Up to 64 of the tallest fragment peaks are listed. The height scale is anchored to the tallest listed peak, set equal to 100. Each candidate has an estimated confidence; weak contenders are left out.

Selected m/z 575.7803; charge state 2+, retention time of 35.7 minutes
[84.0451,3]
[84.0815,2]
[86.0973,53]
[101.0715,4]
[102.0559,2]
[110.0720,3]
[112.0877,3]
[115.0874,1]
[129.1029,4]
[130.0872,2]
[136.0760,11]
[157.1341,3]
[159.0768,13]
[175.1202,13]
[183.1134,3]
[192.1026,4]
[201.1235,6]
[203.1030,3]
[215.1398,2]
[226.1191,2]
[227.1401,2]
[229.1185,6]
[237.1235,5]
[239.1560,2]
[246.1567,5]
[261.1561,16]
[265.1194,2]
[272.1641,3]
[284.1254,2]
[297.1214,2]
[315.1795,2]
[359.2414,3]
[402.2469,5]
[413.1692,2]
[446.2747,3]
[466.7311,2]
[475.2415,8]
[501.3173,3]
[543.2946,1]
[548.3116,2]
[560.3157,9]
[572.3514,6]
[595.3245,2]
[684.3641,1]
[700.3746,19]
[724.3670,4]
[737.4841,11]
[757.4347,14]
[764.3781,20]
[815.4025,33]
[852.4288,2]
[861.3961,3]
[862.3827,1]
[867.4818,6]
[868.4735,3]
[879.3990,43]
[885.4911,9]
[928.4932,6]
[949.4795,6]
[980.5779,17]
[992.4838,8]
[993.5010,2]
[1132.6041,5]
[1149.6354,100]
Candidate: SAIDGM[Oxidation]NSIAR
Estimated confidence: 0.99
Modified residues: oxidation on M6 | Molecular formula: C45H79N15O18S | Monoisotopic mass: 1149.5448 Da | Matched intensity: 44% | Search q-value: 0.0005 | Protein match: V-type proton ATPase subunit B, brain isoform (ATP6V1B2, P21281) | Protein positions: 175-185 | Measured neutral mass: 1149.546 Da | Order taken from the database: S1-A2, G5-M6
Annotation: 86.0973: L/I immonium | 112.0877: R-NH3 immonium | 159.0768: b2 | 175.1202: y1 | 246.1567: y2 | 272.1641: b3 | 359.2414: y3 | 446.2747: y4 | 543.2946: y5-NH3 | 560.3157: y5 | 700.3746: y7-CH4SO | 764.3781: y7 | 815.4025: y8-CH4SO | 861.3961: y8-H2O | 862.3827: y8-NH3 | 879.3990: y8 | 928.4932: y9-CH4SO | 992.4838: y9
Looks chimeric with: TTPQEGYISR [z=2] - 203.1030: b2 | 595.3245: y5 | 724.3670: y6 | 852.4288: y7 | 949.4795: y8

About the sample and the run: The sample originates from Homo sapiens. There was no protease digestion in this experiment. Acquired on orbitrap.